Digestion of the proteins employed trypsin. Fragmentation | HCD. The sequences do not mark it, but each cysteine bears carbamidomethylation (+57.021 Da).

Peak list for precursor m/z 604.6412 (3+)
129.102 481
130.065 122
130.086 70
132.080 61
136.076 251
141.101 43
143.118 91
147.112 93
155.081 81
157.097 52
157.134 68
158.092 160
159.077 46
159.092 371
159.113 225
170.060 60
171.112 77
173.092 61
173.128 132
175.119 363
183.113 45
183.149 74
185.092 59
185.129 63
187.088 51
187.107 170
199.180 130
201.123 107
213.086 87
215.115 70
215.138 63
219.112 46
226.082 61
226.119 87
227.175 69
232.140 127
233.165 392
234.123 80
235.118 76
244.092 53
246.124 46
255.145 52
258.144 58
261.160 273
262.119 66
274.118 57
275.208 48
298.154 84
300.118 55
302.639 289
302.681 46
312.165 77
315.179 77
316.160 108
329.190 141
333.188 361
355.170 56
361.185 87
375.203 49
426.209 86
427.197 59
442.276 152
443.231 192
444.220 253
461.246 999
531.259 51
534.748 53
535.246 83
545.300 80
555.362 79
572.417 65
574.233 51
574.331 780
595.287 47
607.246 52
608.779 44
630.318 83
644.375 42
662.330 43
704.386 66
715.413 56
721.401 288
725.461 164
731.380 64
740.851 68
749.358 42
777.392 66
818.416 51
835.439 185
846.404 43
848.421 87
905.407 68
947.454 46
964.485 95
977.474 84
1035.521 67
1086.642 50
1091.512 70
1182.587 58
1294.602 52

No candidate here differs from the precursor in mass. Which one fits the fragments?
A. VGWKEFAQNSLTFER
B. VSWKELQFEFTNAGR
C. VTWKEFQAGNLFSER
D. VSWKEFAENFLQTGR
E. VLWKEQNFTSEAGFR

Option D, VSWKEFAENFLQTGR. How many b and y ions match? 5 for A, 6 for B, 2 for C, 16 for D and 1 for E.

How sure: high
Matched peaks: 175.119 is y_1, 232.140 is y_2, 333.188 is y_3, 461.246 is y_4, 574.331 is y_5, 721.401 is y_6, 835.439 is y_7, 964.485 is y_8, 1035.521 is y_9, 1182.587 is y_10, 187.107 is b_2, 630.318 is b_5, 777.392 is b_6, 848.421 is b_7, 977.474 is b_8, 1091.512 is b_9, 158.092 is y_1-NH3, 215.115 is y_2-NH3, 315.179 is y_3-H2O, 316.160 is y_3-NH3, 443.231 is y_4-H2O, 444.220 is y_4-NH3, 818.416 is y_7-NH3, 947.454 is y_8-NH3, 1294.602 is y_11-NH3, 159.113 is a_2, 159.077 is TG internal, 219.112 is FA internal, 226.082 is EN-H2O internal, 234.123 is NF-CO internal, 244.092 is EN internal, 246.124 is SW-CO internal, 258.144 is KE internal, 262.119 is NF internal, 274.118 is SW internal, 375.203 is NFL internal, 531.259 is SWKE internal, 159.092 is W immonium
Further peaks fit a co-eluting peptide: IFIPQEDHPHINFVGLLIGPR (4+), giving 261.160 is b_2, 329.190 is y_3, 442.276 is y_4, 555.362 is y_5, 725.461 is y_7